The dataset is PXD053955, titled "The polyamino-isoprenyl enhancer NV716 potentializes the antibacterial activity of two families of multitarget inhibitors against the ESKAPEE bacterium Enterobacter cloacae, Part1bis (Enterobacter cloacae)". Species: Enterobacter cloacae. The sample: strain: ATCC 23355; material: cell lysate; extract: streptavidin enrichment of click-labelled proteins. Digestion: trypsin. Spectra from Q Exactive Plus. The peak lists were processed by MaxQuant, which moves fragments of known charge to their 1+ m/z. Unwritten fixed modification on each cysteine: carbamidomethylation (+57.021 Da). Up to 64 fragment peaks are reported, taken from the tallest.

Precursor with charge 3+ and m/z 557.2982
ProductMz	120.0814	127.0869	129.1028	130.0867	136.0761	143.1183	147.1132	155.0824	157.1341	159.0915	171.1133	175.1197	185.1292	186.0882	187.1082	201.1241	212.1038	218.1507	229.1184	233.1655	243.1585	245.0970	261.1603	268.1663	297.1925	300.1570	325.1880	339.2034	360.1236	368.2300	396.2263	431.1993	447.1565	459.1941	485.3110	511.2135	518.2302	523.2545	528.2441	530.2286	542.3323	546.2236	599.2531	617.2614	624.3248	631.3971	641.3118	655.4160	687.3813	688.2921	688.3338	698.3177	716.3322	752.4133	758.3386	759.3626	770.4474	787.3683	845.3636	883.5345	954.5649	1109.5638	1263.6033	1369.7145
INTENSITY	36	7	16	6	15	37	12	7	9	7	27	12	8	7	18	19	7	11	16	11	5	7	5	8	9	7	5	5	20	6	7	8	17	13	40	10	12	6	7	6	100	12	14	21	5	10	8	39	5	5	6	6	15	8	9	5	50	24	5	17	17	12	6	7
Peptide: AVSPM[Oxidation]DVALDIGPGLAK
Chance of being right: 0.99
Elemental formula: C73H124N18O24S | Precursor error: -1.7 ppm | Matched intensity: 72% | Backbone bonds with an ion: 10 of 16
Assigned peaks:
- y6, 542.33
- y8, 770.45
- y5, 485.31
- y7, 655.42
- a2, 143.12
- b2, 171.11
- b8, 787.37
- b6, 617.26
- int PM[Oxidation]D, 360.12
- y2-NH3, 201.12
- int VS, 187.11
- y9, 883.53
- y10, 954.56
- int SPM[Oxidation]D, 447.16
- y1-H2O, 129.10
- int LD, 229.12
- b7, 716.33
- b6-H2O, 599.25
- int PM[Oxidation]DV, 459.19
- y1, 147.11
- y2, 218.15
- int AL-CO, 157.13
- int AL, 185.13
- int VSPM[Oxidation], 431.20
- int IGP, 268.17
- int ALD, 300.16
- int GP-CO, 127.09
- int PM[Oxidation], 245.10
- int GP, 155.08
- int GPG, 212.10
- int PM[Oxidation]DVA, 530.23
- y1-NH3, 130.09
- a7, 688.33
- b7-H2O, 698.32
- y5++, 243.16
- int PGLA, 339.20
- int IGPG, 325.19